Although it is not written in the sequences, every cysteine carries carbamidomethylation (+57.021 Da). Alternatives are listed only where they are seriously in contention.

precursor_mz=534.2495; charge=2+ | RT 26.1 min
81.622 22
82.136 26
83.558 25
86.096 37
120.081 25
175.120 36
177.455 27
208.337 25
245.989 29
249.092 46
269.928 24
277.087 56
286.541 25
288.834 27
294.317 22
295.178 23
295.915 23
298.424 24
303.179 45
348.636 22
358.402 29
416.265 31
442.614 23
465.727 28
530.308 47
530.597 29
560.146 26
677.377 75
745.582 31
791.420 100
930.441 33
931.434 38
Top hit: M(ox)ENFNIQR, very high
Mods: oxidation on M1
Calculated mass: 1066.4866 Da
Matched intensity: 46%
Bond coverage: 6 of 7
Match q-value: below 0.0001
Neutral mass: 1066.484 Da
Order taken from the database: M1-E2
Peak assignments:
81.622 22 ?
82.136 26 ?
83.558 25 ?
86.096 37 immonium L/I
120.081 25 immonium F
175.120 36 y1
177.455 27 ?
208.337 25 ?
245.989 29 ?
249.092 46 a2
269.928 24 ?
277.087 56 b2
286.541 25 ?
288.834 27 ?
294.317 22 ?
295.178 23 ?
295.915 23 ?
298.424 24 ?
303.179 45 y2
348.636 22 ?
358.402 29 ?
416.265 31 y3
442.614 23 ?
465.727 28 ?
530.308 47 y4
530.597 29 ?
560.146 26 ?
677.377 75 y5
745.582 31 ?
791.420 100 y6
930.441 33 ?
931.434 38 ?

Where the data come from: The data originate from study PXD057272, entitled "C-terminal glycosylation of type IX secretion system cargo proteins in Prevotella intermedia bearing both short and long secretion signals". Taxon: Prevotella intermedia ATCC 25611 = DSM 20706. Sample details: strain: ATCC 25611; medium: brain-heart infusion and tryptic soy broth with hemin, vitamin K and cysteine; time: 24 h growth. Digestion was done with trypsin. Acquisition instrument: Orbitrap Fusion Lumos.